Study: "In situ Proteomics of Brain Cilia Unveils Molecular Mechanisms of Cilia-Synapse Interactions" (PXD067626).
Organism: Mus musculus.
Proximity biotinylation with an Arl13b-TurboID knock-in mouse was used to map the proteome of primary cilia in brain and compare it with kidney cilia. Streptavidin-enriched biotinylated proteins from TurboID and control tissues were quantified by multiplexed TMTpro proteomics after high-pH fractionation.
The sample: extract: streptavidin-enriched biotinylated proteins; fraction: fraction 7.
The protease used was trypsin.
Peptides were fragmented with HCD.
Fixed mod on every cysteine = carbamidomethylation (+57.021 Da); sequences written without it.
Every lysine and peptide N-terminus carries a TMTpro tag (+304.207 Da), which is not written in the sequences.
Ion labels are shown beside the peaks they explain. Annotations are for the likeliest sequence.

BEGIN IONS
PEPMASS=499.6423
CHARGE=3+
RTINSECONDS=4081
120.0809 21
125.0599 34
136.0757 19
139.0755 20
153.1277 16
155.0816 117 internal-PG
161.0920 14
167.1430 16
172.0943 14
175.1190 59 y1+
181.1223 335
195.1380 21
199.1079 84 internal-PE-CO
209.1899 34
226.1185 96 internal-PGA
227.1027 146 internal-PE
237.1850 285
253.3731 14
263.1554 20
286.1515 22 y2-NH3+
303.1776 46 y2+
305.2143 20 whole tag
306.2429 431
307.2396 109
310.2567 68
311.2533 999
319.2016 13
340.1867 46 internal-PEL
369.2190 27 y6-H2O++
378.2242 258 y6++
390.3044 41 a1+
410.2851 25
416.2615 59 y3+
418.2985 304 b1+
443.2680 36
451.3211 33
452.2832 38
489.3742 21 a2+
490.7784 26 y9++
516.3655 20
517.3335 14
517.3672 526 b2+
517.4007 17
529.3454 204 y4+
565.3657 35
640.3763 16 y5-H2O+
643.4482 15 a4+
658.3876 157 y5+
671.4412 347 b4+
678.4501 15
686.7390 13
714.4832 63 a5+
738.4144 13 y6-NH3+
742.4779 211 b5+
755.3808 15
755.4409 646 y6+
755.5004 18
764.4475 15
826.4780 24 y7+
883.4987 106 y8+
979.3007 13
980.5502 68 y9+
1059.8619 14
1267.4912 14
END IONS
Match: IVPGAPELLQR
Confidence: very strong
Close rivals: none close
Mods: only the fixed ones; Monoisotopic mass: 1495.9047 Da; Matched intensity: 57%; Bonds covered: 10 of 10; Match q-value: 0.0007; Protein: Chronophin (Pdxp, P60487); Precursor neutral mass: 1495.905 Da